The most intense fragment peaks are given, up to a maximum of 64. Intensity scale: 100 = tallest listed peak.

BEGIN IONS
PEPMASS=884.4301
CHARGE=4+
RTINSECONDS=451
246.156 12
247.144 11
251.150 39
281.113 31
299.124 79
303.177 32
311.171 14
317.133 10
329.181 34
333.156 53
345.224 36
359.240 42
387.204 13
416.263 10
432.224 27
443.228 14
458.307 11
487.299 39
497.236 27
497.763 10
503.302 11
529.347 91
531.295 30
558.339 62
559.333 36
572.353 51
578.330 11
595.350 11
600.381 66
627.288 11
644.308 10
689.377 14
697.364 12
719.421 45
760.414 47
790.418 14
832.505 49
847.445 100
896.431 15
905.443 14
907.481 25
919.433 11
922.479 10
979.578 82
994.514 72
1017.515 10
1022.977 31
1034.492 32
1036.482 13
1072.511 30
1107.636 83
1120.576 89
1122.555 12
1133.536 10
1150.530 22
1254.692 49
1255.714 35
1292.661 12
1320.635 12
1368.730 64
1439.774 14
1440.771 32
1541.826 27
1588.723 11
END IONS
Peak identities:
246.156	y2
333.156	b3
359.240	y3
432.224	b4
497.763	y9^2
529.347	y5
531.295	b5
600.381	y6
760.414	y7
847.445	y8
896.431	b8
994.514	y9
1022.977	y19^2
1072.511	y20^2
1588.723	b30^2
Call: GQFVVFSMPEIGVVGANSKDDESFFSC[Carbamidomethyl]AGILAR (0.90)
Modifications: carbamidomethylation on C27
Chemical formula: C157H240N40O49S2
Matched intensity: 31%
Cleavages seen: 13 of 32
Protein: Carbamoyl phosphate synthase small chain (carA, A0AB36KB58)
Location: 47-79
Species: Helicobacter pylori
Further peaks fit a co-eluting peptide: INTANFQFLFNLGLR/2 at m/z 884.48, with b3 329.181, y3 345.224, y4 458.307, y5 572.353, y6 719.421, y7 832.505, y8 979.578, y9 1107.636, y10 1254.692, y12 1439.774

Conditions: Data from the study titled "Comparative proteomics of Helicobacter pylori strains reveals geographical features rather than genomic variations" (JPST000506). The sample: organism: Helicobacter pylori. Digest: trypsin.